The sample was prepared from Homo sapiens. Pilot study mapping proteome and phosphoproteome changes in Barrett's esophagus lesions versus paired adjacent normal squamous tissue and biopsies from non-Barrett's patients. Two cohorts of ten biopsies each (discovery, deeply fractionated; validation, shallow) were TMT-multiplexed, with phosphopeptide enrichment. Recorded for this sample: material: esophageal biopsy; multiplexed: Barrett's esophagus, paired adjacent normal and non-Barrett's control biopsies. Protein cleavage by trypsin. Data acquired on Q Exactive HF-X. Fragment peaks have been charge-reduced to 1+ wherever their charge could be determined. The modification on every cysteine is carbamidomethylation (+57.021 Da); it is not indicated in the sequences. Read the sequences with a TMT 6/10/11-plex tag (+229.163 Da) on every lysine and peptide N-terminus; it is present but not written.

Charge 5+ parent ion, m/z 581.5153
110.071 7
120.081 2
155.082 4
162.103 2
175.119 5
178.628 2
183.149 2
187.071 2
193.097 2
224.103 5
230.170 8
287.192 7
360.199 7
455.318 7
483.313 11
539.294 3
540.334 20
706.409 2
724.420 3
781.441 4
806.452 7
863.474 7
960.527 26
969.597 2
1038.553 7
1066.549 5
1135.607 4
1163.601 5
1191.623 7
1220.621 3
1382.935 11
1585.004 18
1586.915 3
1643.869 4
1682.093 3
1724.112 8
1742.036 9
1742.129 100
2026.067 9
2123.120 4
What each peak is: y1 = 175.119, y5 = 539.294, y8 = 806.452, y9 = 863.474, y10 = 960.527, y19 = 2026.067, y20 = 2123.120, b1 = 287.192, b3 = 483.313, b4 = 540.334, b6 = 724.420, b7 = 781.441, b6-H2O = 706.409, a3 = 455.318, imm(H) = 110.071, intact tag = 230.170
ID: GPVGPSGPPGKDGTSGHPGPIGPP(+15.99)GPR (very low)
Observed mass: 2902.540 Da